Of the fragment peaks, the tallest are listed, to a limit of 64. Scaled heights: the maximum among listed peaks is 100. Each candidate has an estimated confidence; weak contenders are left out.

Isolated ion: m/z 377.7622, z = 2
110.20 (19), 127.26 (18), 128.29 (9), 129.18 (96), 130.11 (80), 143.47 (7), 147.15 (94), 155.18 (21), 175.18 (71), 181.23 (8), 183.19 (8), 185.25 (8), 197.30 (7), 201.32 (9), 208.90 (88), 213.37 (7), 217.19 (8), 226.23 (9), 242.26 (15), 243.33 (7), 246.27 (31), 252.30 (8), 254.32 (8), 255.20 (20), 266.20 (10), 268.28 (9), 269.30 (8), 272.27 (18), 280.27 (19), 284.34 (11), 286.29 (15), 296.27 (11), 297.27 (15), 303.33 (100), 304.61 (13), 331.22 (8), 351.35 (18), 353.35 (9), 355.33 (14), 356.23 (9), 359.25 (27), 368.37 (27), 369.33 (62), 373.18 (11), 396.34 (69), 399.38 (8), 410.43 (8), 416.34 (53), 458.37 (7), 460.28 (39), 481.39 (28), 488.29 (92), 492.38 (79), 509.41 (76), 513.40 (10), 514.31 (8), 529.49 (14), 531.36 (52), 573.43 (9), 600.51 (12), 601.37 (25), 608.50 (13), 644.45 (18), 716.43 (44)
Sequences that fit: {"(+26.02)-KAAVLVK": "moderate"}
Neutral mass: 753.510 Da
Assignments: {"y1-H2O": 129.18, "y1": 147.15, "b5-NH3": 492.38, "b5": 509.41, "b4": 396.34, "y2": 246.27, "y3": 359.25, "b1": 155.18, "b3-NH3": 280.27, "a1": 127.26, "b3": 297.27, "y5": 529.49, "b6": 608.50, "y6": 600.51, "b2": 226.23, "y4": 458.37}

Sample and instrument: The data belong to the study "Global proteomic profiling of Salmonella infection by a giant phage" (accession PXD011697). Conditions of this sample: organism: Salmonella enterica serovar Typhimurium; material: cells; medium: M9CA medium with glucose. Proteolysis: trypsin. Measured on Orbitrap Fusion Lumos. Expect fragment mass errors of up to 0.5 m/z.